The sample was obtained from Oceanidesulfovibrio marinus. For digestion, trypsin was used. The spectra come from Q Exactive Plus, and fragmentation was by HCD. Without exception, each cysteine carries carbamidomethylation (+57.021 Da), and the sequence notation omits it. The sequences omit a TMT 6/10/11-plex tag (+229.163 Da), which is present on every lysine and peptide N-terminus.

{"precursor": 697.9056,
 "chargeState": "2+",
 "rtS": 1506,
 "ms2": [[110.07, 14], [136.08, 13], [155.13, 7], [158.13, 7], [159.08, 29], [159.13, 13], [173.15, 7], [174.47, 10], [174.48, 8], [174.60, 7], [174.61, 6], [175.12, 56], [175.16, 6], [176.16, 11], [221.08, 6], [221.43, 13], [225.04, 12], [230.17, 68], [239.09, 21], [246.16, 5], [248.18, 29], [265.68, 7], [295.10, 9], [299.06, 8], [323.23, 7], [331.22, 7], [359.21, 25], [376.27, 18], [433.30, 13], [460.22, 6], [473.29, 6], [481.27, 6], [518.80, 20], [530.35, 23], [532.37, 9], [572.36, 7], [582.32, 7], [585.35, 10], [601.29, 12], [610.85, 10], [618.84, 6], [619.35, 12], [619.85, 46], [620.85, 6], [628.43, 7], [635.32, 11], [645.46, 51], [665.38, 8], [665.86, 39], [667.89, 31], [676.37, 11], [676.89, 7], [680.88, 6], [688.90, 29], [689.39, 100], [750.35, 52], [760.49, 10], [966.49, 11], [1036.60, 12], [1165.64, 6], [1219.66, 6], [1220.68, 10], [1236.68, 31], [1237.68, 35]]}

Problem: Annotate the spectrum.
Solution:
mz,ion
175.12,y1
645.46,y3
760.49,y4
1036.60,y6
518.80,y6++
359.21,b1
635.32,b3
750.35,b4
610.85,b6++
628.43,y3-NH3
331.22,a1
688.90,p-H2O++
689.39,p-NH3++
230.17,tag ion

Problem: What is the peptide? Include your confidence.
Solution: EFEDLKR 0.90